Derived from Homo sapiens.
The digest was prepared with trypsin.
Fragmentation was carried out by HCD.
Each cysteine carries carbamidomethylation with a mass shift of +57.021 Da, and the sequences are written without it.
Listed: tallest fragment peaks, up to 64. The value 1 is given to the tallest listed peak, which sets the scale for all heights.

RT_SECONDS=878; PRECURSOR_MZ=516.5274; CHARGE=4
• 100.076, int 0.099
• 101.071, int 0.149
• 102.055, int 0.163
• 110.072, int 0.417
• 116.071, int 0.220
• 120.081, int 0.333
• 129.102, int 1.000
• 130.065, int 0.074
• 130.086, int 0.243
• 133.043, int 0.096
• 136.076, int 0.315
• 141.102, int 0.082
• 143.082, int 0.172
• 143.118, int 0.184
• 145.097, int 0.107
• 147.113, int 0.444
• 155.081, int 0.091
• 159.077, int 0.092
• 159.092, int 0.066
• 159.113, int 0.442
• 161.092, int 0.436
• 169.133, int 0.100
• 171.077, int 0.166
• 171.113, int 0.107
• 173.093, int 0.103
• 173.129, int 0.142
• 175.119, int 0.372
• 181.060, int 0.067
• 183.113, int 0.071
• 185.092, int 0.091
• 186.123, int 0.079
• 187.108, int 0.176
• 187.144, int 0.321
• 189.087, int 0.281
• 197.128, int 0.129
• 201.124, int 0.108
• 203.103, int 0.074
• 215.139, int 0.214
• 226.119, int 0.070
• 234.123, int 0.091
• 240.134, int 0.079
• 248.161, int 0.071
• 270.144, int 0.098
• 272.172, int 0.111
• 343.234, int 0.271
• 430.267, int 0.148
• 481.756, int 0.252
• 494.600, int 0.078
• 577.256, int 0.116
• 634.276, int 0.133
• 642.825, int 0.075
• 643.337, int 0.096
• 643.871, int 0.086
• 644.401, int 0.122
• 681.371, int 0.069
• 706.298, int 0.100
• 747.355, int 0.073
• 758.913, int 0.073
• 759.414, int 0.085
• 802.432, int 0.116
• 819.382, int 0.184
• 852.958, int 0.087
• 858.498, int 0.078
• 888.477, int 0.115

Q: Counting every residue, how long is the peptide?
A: The peptide is 20 residues long.

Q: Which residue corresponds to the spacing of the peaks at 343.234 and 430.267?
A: The gap amounts to 87.033; the matching residue is serine (S) at residue mass 87.032.

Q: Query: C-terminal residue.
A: Residue: lysine (K).

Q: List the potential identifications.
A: TSVATSTEGKDKDVTLSPVK
Posterior probability: 99%

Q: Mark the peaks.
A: y(1)+ = 147.113; y(3)+ = 343.234; y(4)+ = 430.267; y(6)+ = 644.401; y(8)+ = 858.498; y(12)++ = 643.871; y(14)++ = 758.913; y(15)++ = 802.432; y(16)++ = 852.958; y(17)++ = 888.477; b(2)+ = 189.087; y(1)-H2O+ = 129.102; y(1)-NH3+ = 130.086; b(2)-H2O+ = 171.077; b(3)-H2O+ = 270.144; a(2)+ = 161.092; Imm-E = 102.055; y(14)++ isotope = 759.414